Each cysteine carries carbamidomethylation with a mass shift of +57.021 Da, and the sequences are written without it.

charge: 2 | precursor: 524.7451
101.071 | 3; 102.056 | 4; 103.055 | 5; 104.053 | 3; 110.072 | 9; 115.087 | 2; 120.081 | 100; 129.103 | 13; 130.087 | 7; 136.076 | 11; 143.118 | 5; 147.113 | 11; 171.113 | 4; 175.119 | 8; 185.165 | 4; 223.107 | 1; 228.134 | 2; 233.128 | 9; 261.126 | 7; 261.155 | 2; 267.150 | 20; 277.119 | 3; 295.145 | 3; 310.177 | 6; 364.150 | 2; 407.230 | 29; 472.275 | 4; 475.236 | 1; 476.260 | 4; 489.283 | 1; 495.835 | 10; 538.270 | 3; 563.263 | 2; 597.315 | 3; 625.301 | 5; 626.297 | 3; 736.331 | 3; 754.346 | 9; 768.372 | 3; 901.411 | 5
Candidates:
1. FFESMPYK [99%]
Calculated monoisotopic mass: 1047.4736 Da
Explained intensity: 74%
Precursor neutral mass: 1047.476 Da
Peak annotations:
102.06 immonium E
104.05 immonium M
120.08 immonium F
129.10 y1-H2O
130.09 y1-NH3
136.08 immonium Y
147.11 y1
261.13 y4-NH3(2+)
267.15 a2
277.12 internal-FE
295.15 b2
310.18 y2
364.15 internal-FES
407.23 y3
538.27 y4
625.30 y5
736.33 y6-H2O
754.35 y6
901.41 y7

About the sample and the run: Sample source (organism): Homo sapiens. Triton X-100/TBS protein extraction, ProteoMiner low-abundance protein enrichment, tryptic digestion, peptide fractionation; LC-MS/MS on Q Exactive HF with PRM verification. Conditions of this sample: material: kidney tissue; method: LC-MS/MS, Q Exactive HF. Precursor fragmentation: HCD.